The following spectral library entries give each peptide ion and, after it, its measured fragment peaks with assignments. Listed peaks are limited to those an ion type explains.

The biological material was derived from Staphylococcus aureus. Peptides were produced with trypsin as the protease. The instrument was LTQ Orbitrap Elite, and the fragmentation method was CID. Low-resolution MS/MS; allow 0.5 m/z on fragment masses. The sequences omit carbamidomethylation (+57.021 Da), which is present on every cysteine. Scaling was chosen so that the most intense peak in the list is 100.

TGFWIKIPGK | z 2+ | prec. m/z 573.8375
846.57 / 100 = b7
494.99 / 77 = y8++
655.54 / 70 = y6
841.71 / 63 = y7
847.63 / 58 = b7 isotope
542.49 / 53 = y5
301.19 / 50 = y3
605.40 / 39 = b5
523.51 / 38 = y9++
414.31 / 36 = y4
421.57 / 34 = y7++
492.23 / 32 = b4
842.65 / 25 = y7 isotope
564.78 / 21 = precursor-H2O++
656.54 / 18 = y6 isotope
306.17 / 17 = b3
828.63 / 17 = b7-H2O
493.18 / 14 = b4 isotope
464.24 / 14 = a4
606.51 / 13 = b5 isotope
543.40 / 12 = y5 isotope
733.44 / 9 = b6
204.16 / 9 = y2
577.38 / 6 = a5
474.36 / 6 = b4-H2O
283.21 / 5 = y3-H2O
637.50 / 4 = y6-H2O
Match probability: 99%

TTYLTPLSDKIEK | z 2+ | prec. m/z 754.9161
929.61 / 100 = y8
745.70 / 57 = precursor-H2O++
930.58 / 41 = y8 isotope
1030.67 / 40 = y9
653.98 / 21 = y11++
1031.66 / 16 = y9 isotope
517.38 / 10 = y4
719.29 / 9 = y6
580.46 / 7 = b5
562.39 / 6 = b5-H2O
1143.73 / 6 = y10
1233.65 / 6 = b11
572.48 / 6 = y10++
1012.68 / 6 = y9-H2O
465.42 / 5 = y8++
1306.88 / 4 = y11
1362.87 / 4 = b12
1363.88 / 4 = b12 isotope
Match probability: 99%

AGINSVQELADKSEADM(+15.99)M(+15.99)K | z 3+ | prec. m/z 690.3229
914.67 / 100 = y16++
764.53 / 29 = y13++
814.06 / 27 = y14++
857.69 / 23 = y15++
905.89 / 16 = y16-NH3++ or y16-H2O++
647.82 / 15 = y17+++
755.58 / 10 = y13-H2O++
627.09 / 9 = y5 or y11-H2O++
635.99 / 5 = y11++
971.46 / 4 = y8
579.39 / 4 = y10++
722.00 / 4 = b14++
441.21 / 4 = y3
848.52 / 3 = y15-H2O++
543.70 / 3 = y9++
782.45 / 3 = b8-NH3
912.51 / 2 = b9
525.32 / 2 = b6-NH3
1098.62 / 2 = b11
Match probability: 99%